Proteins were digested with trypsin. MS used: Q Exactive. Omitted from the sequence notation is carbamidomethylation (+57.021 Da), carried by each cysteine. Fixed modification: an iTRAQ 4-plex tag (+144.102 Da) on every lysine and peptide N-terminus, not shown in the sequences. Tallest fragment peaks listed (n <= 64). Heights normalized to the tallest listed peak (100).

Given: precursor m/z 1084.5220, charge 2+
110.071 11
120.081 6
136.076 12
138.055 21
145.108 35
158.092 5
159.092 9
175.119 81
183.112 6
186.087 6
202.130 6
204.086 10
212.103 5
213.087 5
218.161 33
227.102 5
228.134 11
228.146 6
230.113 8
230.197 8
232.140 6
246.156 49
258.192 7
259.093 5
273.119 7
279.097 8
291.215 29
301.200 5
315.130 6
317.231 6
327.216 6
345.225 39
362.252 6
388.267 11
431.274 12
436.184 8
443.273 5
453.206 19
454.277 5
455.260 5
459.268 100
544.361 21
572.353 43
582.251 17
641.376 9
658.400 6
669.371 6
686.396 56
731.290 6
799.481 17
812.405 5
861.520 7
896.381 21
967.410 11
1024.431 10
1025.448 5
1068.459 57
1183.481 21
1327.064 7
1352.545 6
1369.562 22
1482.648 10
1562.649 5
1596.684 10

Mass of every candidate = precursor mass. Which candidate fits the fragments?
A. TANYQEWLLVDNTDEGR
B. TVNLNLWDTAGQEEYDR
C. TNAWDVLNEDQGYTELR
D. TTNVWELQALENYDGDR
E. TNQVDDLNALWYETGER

Option B. Per candidate, the matched b and y ions number 4 for A, 16 for B, 2 for C, 2 for D and 2 for E.

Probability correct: 0.99
What each peak is: {"175.12": "y1", "453.21": "y3", "582.25": "y4", "896.38": "y7", "967.41": "y8", "1068.46": "y9", "1183.48": "y10", "1369.56": "y11", "1482.65": "y12", "1596.68": "y13", "246.16": "b1", "345.23": "b2", "459.27": "b3", "572.35": "b4", "686.40": "b5", "799.48": "b6", "158.09": "y1-NH3", "273.12": "y2-NH3", "436.18": "y3-NH3", "1352.55": "y11-NH3", "327.22": "b2-H2O", "669.37": "b5-NH3", "218.16": "a1", "317.23": "a2", "431.27": "a3", "544.36": "a4", "658.40": "a5", "186.09": "int GQ", "212.10": "int TAG-H2O", "228.13": "int NL", "230.11": "int TAG", "259.09": "int EE", "279.10": "int YD", "315.13": "int GQE", "455.26": "int NLNL", "136.08": "Y immonium", "159.09": "W immonium", "145.11": "whole tag"}